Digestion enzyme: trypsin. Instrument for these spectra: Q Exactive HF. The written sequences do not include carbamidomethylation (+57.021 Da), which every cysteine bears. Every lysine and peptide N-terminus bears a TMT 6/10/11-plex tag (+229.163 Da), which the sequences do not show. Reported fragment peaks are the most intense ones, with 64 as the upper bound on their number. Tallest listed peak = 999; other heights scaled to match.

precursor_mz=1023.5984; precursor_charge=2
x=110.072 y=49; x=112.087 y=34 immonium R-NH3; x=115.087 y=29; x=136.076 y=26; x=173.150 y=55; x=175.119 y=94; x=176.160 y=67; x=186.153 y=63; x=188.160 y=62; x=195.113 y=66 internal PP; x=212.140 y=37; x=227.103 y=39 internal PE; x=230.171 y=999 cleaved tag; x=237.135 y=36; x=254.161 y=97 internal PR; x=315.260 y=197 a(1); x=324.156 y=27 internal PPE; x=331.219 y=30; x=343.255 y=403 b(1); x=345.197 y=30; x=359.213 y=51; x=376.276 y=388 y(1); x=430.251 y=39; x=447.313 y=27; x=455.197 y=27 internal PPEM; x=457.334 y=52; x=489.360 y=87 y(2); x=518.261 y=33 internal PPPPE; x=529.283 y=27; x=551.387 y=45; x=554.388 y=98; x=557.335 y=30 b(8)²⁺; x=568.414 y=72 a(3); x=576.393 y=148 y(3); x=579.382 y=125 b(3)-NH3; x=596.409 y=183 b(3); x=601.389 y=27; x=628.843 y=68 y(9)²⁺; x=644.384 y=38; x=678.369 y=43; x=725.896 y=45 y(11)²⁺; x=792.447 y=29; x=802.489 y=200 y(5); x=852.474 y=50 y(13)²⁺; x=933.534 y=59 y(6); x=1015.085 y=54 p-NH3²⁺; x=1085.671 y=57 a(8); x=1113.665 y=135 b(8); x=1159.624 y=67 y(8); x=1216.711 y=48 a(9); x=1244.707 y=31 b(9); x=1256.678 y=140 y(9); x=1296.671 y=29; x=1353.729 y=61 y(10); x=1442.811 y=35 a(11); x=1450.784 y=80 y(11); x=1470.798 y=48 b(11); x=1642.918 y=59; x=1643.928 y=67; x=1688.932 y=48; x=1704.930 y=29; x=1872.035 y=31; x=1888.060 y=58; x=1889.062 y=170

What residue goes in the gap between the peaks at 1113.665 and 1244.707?
With a residue mass of 131.040, methionine (M) matches the gap of 131.042.

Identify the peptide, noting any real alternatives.
LPRPPPPEMPESLK [0.99]